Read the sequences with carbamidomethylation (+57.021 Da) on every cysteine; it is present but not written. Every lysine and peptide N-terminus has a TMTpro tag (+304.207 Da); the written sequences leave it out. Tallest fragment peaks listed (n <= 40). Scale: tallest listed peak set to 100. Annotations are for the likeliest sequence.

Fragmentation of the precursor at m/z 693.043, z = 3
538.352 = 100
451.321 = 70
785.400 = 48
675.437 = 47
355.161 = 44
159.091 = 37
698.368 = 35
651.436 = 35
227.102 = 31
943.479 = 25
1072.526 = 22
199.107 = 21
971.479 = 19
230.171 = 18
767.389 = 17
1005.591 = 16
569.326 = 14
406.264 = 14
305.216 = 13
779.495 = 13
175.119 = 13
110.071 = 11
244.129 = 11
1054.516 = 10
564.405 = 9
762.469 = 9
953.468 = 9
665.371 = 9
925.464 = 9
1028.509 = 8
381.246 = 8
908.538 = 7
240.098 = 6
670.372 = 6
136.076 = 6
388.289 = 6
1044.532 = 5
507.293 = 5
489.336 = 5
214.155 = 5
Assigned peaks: imm Y = 136.076, imm W = 159.091, int TP = 199.107, int PE = 227.102, whole tag = 305.216, int PEQ = 355.161, y4-18^2 = 381.246, b1 = 406.264, y1 = 451.321, y2 = 538.352, b2 = 569.326, y3 = 651.436, a3 = 670.372, b3 = 698.368, y4-17 = 762.469, b4-18 = 767.389, y4 = 779.495, b4 = 785.400, y5 = 908.538, a5 = 943.479, b5-18 = 953.468, b5 = 971.479, y6 = 1005.591, a6 = 1044.532, b6-18 = 1054.516, b6 = 1072.526
Proposed sequence: TYESWTPEQISK
Confidence: 0.99
Modified residues: only the fixed ones
Molecular formula: C82[13C]14H147N17[15N]4O29
Calculated mass: 2076.1025 Da
Share of listed intensity explained: 80%
Bonds covered: 11 of 11
Protein: Cytoplasmic dynein 2 heavy chain 1 (DYNC2H1, Q8NCM8)
Residues: 3843-3854
Taxon: Homo sapiens
Residues the ladder does not order: none

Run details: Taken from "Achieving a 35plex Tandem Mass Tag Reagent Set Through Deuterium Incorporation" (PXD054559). Sample source (organism): Homo sapiens. The enzyme used for digestion was trypsin. Peptide fragmentation: HCD.